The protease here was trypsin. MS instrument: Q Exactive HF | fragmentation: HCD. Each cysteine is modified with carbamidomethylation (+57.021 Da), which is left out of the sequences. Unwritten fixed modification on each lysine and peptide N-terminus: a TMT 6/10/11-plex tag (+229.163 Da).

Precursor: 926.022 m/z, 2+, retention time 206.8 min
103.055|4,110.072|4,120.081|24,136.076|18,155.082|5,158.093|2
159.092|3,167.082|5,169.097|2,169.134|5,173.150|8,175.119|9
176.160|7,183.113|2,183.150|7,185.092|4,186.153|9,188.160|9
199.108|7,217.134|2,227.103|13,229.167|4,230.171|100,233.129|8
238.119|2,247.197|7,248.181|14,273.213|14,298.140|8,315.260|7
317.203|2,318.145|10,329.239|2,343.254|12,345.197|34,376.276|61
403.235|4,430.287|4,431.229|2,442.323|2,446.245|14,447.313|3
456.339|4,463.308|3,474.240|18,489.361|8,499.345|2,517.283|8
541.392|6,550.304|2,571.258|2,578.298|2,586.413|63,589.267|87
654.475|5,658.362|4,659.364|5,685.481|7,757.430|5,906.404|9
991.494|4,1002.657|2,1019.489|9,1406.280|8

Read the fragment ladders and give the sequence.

The precursor's neutral mass is 1850.029 Da, given m/z 926.022 and charge 2+.

y ladder as read from the C-terminus, with water plus a proton (19.018) as the base:
y1 376.276: +357.258 = K(+229.16)
y2 489.361: +113.085 = L/I
y3 586.413: +97.052 = P
y4 685.481: +99.068 = V
y 1002.657: +317.176 = a gap, not read here
From the last y ion up to MH+: 848.38 = a gap, not read here

Take a proton (1.007) as the start and read the b series from the N-terminus:
b1 345.197: +344.190 = D with the terminal +229.16
b2 474.240: +129.043 = E
b3 589.267: +115.027 = D
b 906.404: +317.137 = a mass that would fit M + W
b 1019.489: +113.085 = L/I

Given the precursor mass, the b ion at 589.267 and the y ion at 1002.657 break bonds that are 260.12 apart: a mass that would fit L/I + M(+15.99), or P + Y
Given the precursor mass, the b ion at 906.404 and the y ion at 1002.657 break bonds that are 57.02 apart: G
Given the precursor mass, the b ion at 1019.489 and the y ion at 685.481 break bonds that are 147.07 apart: F

The steps fix DED<gap 260.12>GLFVPLK, where a mass stands for residues that they leave open. Leu and Ile weigh the same, so both are written L.

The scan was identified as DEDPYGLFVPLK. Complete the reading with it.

260.12: PY, 260.116 by calculation
The peptide's calculated mass is 1850.023 Da.

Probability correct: 99%
Matched peaks: Imm-F 120.08; Imm-Y 136.08; whole tag 230.17; a1 317.20; PYG internal 318.15; b1 345.20; y1 376.28; PYGL internal 431.23; a2 446.25; b2 474.24; y2 489.36; b3-H2O 571.26; PYGLF internal 578.30; y3 586.41; b3 589.27; y4 685.48; b6 906.40; a7 991.49; y7 1002.66; b7 1019.49